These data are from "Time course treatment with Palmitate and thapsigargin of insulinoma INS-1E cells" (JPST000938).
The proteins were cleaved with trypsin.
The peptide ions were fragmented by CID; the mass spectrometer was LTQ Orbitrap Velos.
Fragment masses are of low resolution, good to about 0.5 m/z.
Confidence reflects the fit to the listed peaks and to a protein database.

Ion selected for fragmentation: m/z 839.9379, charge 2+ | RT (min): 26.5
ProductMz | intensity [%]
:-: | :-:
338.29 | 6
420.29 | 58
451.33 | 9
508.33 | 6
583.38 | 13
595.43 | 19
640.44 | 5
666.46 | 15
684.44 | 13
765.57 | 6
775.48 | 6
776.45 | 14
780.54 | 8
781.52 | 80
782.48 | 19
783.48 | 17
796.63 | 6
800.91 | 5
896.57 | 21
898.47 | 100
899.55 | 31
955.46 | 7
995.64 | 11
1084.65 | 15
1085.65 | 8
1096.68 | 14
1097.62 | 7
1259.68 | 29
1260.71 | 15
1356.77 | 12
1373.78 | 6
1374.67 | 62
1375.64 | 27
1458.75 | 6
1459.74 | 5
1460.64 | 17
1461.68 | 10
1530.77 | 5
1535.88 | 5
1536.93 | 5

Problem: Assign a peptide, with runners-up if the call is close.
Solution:
1. [+304.2054]-DYTVDGESGK[+304.2054], 99%

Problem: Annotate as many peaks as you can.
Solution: b5 898.47; y5 781.52; b1 420.29; b5 iso1 899.55; y9 1259.68; y6 896.57; y5 iso1 782.48; y3 595.43; b4 783.48; y9 iso1 1260.71; b7 1084.65; b3-H2O 666.46; y8 1096.68; b3 684.44; b2 583.38; y7 995.64; y1 451.33; b7 iso1 1085.65; y8 iso1 1097.62; b6 955.46; b4-H2O 765.57; y2 508.33

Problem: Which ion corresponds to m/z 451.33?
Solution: The peak at m/z 451.33 comes from y1, that is, the last residue (K), charge 1+.

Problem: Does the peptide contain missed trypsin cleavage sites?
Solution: No, none.